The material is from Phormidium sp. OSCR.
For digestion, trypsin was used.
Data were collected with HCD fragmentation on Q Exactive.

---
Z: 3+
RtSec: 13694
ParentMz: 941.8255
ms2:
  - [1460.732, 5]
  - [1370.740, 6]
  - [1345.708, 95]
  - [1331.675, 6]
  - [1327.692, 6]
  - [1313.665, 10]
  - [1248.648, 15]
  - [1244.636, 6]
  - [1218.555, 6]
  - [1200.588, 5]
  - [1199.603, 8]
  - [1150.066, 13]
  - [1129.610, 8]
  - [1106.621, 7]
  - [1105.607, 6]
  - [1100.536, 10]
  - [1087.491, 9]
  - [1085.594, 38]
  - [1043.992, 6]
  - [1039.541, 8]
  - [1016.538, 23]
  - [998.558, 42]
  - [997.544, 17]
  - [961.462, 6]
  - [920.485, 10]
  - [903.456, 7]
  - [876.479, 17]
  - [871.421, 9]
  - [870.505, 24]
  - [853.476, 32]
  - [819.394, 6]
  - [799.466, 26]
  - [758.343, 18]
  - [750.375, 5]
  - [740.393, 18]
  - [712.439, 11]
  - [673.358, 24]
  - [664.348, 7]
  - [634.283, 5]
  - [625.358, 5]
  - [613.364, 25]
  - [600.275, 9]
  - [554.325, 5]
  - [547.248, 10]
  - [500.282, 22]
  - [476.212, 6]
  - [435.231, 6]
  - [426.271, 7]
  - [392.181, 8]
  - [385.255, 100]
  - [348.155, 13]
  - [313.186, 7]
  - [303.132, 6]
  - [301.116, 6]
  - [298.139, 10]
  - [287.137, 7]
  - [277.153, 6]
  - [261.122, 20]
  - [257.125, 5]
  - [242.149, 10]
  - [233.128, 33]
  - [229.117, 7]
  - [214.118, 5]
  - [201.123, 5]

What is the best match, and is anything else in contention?
LALQQADIYLDSFPYSGAASVLDPLR, probability 99%

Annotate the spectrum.
201.123  internal DI-CO
229.117  internal DI
233.128  internal PY-CO
242.149  internal LQ
257.125  internal QQ
261.122  internal PY
277.153  internal IY
287.137  internal SGAA
313.186  internal ALQ
348.155  internal PYS
385.255  y3
392.181  internal DIY
426.271  b4
476.212  internal PYSGA
500.282  y4
547.248  internal PYSGAA
554.325  b5
613.364  y5
625.358  b6
664.348  y13-H2O²⁺
673.358  y13²⁺
712.439  y6
740.393  b7
799.466  y7
853.476  b8
870.505  y8
998.558  y10
1016.538  b9
1085.594  y11
1129.610  b10
1199.603  y22²⁺
1244.636  b11
1248.648  y12
1313.665  b12-H2O
1327.692  y13-H2O
1331.675  b12
1345.708  y13
1460.732  b13-H2O

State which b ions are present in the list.
b4, b5, b6, b7, b8, b9, b10, b11 and b12.

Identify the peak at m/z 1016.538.
m/z 1016.538 corresponds to b9, i.e. the first 9 residues (LALQQADIY), charge 1+.